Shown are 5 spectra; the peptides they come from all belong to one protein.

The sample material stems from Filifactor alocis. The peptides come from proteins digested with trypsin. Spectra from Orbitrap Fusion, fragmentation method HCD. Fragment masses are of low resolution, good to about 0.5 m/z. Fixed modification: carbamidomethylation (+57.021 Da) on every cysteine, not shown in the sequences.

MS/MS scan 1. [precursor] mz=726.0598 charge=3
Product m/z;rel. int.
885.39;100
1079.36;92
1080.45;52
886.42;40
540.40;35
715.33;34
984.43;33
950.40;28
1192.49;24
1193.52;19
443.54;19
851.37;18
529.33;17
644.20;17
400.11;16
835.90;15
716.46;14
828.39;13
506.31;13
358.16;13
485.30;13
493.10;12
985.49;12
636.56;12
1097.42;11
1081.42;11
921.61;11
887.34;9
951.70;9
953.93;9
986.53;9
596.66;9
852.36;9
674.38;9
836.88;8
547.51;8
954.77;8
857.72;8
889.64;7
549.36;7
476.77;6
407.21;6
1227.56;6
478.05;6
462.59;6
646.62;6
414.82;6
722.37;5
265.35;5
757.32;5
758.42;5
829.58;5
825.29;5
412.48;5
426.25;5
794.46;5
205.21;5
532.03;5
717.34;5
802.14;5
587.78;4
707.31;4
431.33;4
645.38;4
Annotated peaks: 358.16: y6^2+ | 400.11: y3 | 407.21: b4 | 414.82: y7^2+ | 426.25: b8^2+ | 506.31: b5 | 529.33: y4 | 540.40: b10^2+ | 549.36: y10^2+ | 587.78: b11-H2O^2+ | 596.66: b11^2+ | 636.56: y17^3+ | 644.20: y5 | 645.38: y5 M+1 | 715.33: y6 | 716.46: y6 M+1 | 828.39: y7 | 829.58: y7 M+1 | 835.90: y15^2+ | 851.37: b8 | 852.36: b8 M+1 | 885.39: y8 | 886.42: y8 M+1 | 950.40: b9 | 953.93: y17^2+ | 984.43: y9 | 985.49: y9 M+1 | 1079.36: b10 | 1080.45: b10 M+1 | 1097.42: y10 | 1192.49: b11 | 1193.52: b11 M+1
Best candidate: GVLHVSEEVEIVGLADEPRK
Confidence: almost certain, 99%

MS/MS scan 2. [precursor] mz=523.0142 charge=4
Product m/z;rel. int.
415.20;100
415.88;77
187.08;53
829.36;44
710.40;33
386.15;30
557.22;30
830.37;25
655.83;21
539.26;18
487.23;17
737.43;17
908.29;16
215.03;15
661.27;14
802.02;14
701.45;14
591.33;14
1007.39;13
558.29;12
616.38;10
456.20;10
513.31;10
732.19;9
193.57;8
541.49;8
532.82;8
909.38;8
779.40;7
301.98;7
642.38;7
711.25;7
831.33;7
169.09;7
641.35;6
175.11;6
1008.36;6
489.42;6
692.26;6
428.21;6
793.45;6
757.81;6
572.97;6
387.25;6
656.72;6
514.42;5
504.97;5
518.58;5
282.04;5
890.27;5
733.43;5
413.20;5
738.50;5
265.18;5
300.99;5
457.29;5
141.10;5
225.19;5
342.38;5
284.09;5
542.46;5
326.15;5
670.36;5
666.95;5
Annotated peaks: 175.11: y1 | 193.57: y3^2+ | 326.15: b3-NH3 | 386.15: y3 | 387.25: y3 M+1 | 428.21: a4 | 456.20: b4 | 487.23: y4 | 539.26: b5-H2O | 557.22: b5 | 558.29: b5 M+1 | 591.33: b11^2+ | 616.38: y10^2+ or y5 | 642.38: a6 | 655.83: b12^2+ | 666.95: y11^2+ | 670.36: b6 | 701.45: y12-H2O^2+ | 710.40: y12^2+ | 737.43: b13^2+ | 779.40: y6 | 802.02: b14^2+ | 908.29: y7 | 909.38: y7 M+1 | 1007.39: y8 | 1008.36: y8 M+1
Best candidate: ERGITISTSHVEYETPNR
Confidence: almost certain, 99%

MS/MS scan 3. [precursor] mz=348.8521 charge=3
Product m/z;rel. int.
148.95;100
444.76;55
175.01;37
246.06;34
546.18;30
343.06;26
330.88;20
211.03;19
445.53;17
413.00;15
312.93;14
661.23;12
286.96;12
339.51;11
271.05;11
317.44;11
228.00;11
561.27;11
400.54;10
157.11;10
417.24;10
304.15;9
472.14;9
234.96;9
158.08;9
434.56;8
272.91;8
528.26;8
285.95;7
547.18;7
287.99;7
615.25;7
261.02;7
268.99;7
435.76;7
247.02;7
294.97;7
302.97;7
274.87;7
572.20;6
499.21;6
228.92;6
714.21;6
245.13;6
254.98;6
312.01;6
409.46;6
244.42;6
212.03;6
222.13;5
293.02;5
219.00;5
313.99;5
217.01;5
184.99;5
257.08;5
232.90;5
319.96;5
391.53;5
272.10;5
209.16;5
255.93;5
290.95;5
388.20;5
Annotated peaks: 157.11: b2 | 175.01: y1 | 228.00: b3 | 286.96: y2-NH3 | 304.15: y2 | 343.06: p-H2O^3+ | 417.24: y3 | 444.76: y7^2+ | 499.21: b5 | 546.18: y4 | 547.18: y4 M+1 | 661.23: y5
Best candidate: GVARDEIER
Confidence: almost certain, 99%

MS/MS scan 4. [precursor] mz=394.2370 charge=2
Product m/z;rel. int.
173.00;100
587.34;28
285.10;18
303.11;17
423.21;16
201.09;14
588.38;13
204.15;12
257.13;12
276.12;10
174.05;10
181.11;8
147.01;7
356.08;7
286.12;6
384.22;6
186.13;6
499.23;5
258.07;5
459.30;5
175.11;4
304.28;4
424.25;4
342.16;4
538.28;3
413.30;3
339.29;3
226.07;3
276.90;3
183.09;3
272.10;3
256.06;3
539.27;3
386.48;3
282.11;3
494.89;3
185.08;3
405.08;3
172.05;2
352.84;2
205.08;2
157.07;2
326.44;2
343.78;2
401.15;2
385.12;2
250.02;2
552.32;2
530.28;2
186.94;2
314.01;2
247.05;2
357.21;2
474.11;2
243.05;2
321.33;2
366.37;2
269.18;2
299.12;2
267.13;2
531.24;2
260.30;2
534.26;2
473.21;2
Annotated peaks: 147.01: y1 | 173.00: a2 | 183.09: b2-H2O | 186.13: y2-H2O | 201.09: b2 | 204.15: y2 | 285.10: y3-H2O | 303.11: y3 | 459.30: y5 | 530.28: y6 | 587.34: y7 | 588.38: y7 M+1
Best candidate: TVGAGVVGK
Confidence: almost certain, 99%

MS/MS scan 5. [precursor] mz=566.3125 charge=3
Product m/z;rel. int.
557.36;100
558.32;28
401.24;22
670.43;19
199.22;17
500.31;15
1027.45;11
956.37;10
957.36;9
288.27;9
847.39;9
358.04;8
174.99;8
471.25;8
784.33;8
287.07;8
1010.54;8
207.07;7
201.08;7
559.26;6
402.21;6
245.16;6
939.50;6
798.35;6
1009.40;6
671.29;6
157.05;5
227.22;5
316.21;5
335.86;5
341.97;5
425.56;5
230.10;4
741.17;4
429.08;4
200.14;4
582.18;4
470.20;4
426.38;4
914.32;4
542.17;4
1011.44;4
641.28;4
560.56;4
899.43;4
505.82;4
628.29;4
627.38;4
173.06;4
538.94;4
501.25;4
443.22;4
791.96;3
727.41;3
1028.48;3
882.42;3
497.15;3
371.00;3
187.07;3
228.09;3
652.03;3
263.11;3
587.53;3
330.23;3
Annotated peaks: 157.05: y1-H2O | 174.99: y1 | 199.22: a2 | 227.22: b2 | 288.27: y2 | 401.24: y3 | 402.21: y3 M+1 | 471.25: b4 | 500.31: y4 | 501.25: y4 M+1 | 542.17: b5 | 557.36: y5 | 558.32: y5 M+1 | 670.43: y6 | 671.29: y6 M+1 | 798.35: b8 | 899.43: y8 | 956.37: y9 | 1027.45: b10 | 1028.48: b10 M+1
Best candidate: LLDEAQAGDNIGVLLR
Confidence: almost certain, 99%

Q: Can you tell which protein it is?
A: Elongation factor Tu (tuf, E8RK92).

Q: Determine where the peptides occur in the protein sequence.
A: ERGITISTSHVEYETPNR (59-76), GVLHVSEEVEIVGLADEPRK (237-256), LLDEAQAGDNIGVLLR (268-283), GVARDEIER (284-292), TVGAGVVGK (386-394).

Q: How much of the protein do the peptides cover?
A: 72 of 397 amino acid residues (18%).